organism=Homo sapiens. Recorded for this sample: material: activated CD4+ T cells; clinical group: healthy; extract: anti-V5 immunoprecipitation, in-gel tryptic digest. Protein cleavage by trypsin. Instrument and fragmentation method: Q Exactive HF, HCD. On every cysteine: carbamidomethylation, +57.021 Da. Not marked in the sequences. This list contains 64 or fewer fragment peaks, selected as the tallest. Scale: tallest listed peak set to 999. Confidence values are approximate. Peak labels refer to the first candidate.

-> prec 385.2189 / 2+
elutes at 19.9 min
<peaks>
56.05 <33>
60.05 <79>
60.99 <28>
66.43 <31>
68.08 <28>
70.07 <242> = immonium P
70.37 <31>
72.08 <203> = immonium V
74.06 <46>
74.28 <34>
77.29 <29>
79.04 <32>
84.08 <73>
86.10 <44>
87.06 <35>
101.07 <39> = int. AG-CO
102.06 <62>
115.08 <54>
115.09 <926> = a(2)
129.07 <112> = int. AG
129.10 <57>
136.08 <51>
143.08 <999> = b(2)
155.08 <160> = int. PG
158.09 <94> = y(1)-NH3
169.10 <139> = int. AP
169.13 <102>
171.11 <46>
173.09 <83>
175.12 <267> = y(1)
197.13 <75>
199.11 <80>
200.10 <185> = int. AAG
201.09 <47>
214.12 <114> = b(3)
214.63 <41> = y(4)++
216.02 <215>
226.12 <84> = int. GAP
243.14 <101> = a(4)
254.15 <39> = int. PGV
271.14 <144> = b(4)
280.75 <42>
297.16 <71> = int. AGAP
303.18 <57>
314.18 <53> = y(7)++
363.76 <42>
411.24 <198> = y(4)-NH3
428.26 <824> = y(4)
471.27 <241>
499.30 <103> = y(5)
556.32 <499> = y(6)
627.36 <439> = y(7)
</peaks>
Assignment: AAAGAPGVR [99%]
Elemental formula: C32H56N12O10
Calculated mass: 768.4242 Da
From protein: RAS protein activator like-3 (RASAL3, Q86YV0)
Position in protein: 319-327
Protein's organism: Homo sapiens
Neutral mass: 768.423 Da